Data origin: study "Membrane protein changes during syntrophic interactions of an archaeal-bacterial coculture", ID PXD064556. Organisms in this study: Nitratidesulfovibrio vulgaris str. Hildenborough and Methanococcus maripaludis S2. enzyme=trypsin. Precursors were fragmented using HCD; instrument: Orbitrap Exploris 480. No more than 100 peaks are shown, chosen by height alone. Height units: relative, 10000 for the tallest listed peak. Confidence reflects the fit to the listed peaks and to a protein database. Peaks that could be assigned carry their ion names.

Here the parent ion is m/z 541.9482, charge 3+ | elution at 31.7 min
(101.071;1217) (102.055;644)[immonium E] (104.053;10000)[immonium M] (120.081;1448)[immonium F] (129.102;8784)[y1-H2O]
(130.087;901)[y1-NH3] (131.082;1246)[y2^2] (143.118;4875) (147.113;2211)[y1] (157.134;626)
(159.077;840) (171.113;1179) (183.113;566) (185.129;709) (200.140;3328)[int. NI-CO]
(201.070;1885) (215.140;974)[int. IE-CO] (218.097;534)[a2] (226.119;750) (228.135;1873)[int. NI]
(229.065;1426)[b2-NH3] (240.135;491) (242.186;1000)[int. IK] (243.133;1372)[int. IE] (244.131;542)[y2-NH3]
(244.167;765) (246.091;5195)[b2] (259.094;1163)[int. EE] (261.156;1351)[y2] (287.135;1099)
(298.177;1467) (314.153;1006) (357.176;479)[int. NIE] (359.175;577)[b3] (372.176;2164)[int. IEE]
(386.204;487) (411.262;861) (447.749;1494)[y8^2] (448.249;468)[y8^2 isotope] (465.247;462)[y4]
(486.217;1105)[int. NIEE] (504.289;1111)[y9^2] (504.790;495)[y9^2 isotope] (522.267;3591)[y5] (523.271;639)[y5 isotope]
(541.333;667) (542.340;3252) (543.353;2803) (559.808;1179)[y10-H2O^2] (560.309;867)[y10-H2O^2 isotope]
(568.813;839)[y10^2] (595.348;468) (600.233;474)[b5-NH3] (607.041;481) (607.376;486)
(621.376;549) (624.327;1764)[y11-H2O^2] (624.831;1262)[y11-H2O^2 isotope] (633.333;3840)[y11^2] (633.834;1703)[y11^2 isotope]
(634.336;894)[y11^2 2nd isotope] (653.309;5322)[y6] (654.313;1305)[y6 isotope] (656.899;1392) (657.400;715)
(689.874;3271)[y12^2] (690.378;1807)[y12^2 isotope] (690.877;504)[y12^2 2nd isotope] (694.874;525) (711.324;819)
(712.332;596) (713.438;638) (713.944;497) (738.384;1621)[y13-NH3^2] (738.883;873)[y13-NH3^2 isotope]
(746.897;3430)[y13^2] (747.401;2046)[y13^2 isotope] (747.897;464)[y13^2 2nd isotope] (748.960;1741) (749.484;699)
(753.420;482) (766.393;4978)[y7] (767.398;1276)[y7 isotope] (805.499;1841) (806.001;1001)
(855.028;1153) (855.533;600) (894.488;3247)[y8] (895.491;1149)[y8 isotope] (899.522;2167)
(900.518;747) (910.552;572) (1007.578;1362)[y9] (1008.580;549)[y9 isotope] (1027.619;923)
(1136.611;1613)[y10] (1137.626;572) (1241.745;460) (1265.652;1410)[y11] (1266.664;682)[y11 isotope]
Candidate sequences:
1. MNIEEIKIMGGFNK (99%)
Mods: none; Mass error: +4.1 ppm; Matched intensity: 70%; Backbone bonds with an ion: 12 of 13; Protein: ABC transporter ATPase subunit (MMP0272, Q6M0J8); Protein positions: 1-14; Organism: Methanococcus maripaludis; Order taken from the database: G11-F12